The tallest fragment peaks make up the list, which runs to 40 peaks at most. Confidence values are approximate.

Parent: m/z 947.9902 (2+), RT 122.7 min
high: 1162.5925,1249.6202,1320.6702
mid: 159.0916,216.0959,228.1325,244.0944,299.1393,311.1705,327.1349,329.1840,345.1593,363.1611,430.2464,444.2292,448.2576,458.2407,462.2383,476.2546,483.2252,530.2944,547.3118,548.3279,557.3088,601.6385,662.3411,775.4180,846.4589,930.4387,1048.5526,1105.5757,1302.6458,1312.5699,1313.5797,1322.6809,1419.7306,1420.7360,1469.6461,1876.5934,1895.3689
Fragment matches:
547.3118 → y5
662.3411 → y6
775.4180 → y7
846.4589 → y8
1048.5526 → y10
1105.5757 → y11
1162.5925 → y12
1249.6202 → y13
1320.6702 → y14
1419.7306 → y15
228.1325 → b3
329.1840 → b4
476.2546 → b5
1302.6458 → y14-H2O
311.1705 → b4-H2O
458.2407 → b5-H2O
557.3088 → b6-H2O
448.2576 → a5
1420.7360 → y15+i
Peptide call: LGGTFVASGGTTALDSAIEK
P(correct): 99%
Elemental formula: C82H135N21O30 | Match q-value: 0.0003 | Species: Aquifex aeolicus | Neutral mass: 1893.966 Da | Stretches of unproven order: L1-G3, S16-K20

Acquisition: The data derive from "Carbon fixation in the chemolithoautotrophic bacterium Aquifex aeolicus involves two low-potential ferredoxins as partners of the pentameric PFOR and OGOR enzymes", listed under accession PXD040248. The sample comes from Aquifex aeolicus. Conditions of this sample: strain: VF5; material: cells; medium: SME mineral medium with thiosulfate under H2/CO2; time: late exponential phase; extract: total protein extract (5% SDS), S-Trap digestion. The proteins underwent trypsin digestion. Precursors were fragmented using HCD; instrument: Q Exactive.